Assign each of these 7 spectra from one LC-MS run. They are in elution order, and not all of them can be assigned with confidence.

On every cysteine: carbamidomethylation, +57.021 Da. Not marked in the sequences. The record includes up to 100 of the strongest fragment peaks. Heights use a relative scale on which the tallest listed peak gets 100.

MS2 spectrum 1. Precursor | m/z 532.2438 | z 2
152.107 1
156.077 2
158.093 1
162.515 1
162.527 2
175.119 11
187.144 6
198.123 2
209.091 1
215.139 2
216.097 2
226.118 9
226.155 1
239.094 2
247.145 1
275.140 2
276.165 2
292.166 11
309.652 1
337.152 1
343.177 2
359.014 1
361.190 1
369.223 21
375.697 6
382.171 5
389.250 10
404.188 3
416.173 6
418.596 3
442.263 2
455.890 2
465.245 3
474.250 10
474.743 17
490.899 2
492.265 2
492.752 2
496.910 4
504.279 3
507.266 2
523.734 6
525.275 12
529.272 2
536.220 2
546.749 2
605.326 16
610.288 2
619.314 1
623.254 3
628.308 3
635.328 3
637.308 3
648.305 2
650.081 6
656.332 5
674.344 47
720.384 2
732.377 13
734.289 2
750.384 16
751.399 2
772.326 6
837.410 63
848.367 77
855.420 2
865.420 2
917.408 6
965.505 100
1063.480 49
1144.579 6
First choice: KYS(ph)TDLTR (prob. 98%)
Fragment assignments: {"175.119": "y1", "276.165": "y2", "389.250": "y3", "504.279": "y4", "605.326": "y5", "772.326": "y6", "292.166": "b2", "158.093": "y1-NH3", "674.344": "y6-H3PO4", "837.410": "y7-H3PO4", "275.140": "b2-NH3", "361.190": "b3-H3PO4", "523.734": "prec-NH3^2+", "1063.480": "prec"}

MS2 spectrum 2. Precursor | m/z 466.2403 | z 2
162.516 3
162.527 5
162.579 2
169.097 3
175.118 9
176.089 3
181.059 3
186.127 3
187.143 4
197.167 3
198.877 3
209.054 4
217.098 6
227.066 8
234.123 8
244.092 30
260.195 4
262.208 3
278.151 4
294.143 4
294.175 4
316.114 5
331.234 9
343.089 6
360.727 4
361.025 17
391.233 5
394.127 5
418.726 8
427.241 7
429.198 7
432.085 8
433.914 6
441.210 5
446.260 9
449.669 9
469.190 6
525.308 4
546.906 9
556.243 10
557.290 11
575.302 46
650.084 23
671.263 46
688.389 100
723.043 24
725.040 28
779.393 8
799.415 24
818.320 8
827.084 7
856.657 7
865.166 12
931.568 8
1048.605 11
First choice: DQLEDALK (prob. 90%)
Fragment assignments: {"260.195": "y2", "331.234": "y3", "446.260": "y4", "575.302": "y5", "688.389": "y6", "244.092": "b2", "557.290": "y5-H2O", "799.415": "y7-NH3", "227.066": "b2-NH3", "469.190": "b4-NH3", "316.114": "int(EDA)", "429.198": "int(LEDA)"}

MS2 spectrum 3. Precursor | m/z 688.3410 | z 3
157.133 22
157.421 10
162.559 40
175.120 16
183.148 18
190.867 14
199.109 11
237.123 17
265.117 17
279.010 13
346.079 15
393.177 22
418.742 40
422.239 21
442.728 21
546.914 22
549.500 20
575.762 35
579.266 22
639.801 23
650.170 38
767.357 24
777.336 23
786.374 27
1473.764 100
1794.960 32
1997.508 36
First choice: unassigned

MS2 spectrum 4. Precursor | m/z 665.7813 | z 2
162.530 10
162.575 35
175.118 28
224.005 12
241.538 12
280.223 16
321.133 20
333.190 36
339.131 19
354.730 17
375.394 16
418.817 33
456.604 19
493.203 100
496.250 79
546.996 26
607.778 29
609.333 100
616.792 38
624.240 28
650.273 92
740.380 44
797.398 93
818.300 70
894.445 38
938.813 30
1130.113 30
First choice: (pyro)-QTGS(ph)PGMLYSAR (prob. 90%); else (pyro)-QT(ph)GSPGMLYSAR (prob. 5%)
Positional isomers that this scan does not fully resolve.
Fragment assignments for the leading candidate: {"175.118": "y1", "333.190": "y3", "496.250": "y4", "609.333": "y5", "740.380": "y6", "797.398": "y7", "894.445": "y8", "339.131": "b4-H3PO4", "493.203": "b6-H3PO4", "624.240": "b7-H3PO4", "616.792": "prec-H3PO4^2+"}

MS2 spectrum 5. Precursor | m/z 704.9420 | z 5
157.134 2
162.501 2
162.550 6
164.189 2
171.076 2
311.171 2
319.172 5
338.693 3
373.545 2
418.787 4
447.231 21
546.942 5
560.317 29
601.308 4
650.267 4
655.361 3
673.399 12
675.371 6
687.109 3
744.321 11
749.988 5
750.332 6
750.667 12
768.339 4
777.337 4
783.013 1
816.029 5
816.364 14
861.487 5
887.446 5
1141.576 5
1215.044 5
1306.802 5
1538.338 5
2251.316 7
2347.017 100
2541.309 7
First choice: not identified

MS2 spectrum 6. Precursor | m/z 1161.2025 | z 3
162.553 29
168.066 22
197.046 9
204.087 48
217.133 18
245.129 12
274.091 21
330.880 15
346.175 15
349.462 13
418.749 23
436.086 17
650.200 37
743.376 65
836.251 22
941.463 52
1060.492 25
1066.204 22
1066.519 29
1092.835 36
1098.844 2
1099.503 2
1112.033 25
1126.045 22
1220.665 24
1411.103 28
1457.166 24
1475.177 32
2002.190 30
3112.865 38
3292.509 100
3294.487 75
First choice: no reliable match

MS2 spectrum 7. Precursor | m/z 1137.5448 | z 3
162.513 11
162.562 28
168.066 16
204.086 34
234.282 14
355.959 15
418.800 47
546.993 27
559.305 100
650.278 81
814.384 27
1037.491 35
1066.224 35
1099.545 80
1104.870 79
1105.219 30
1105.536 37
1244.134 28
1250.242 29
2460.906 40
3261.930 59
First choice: no peptide assigned

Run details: The sample material stems from Carassius carassius. The study asks how protein phosphorylation in the brain and liver of the anoxia-tolerant crucian carp changes during anoxia and reoxygenation. Fish were kept 5 days in normoxia, 5 days in anoxia, or 5 days in anoxia followed by 1 day of reoxygenation, and phosphopeptides were quantified label-free. This deposit holds only brain runs. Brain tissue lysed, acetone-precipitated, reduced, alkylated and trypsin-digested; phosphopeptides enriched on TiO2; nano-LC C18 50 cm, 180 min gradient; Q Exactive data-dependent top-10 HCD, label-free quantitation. Experimental condition: material: brain; extract: phosphopeptides (TiO2 enrichment). Proteolysis was carried out with trypsin. The measurements were made on Q Exactive.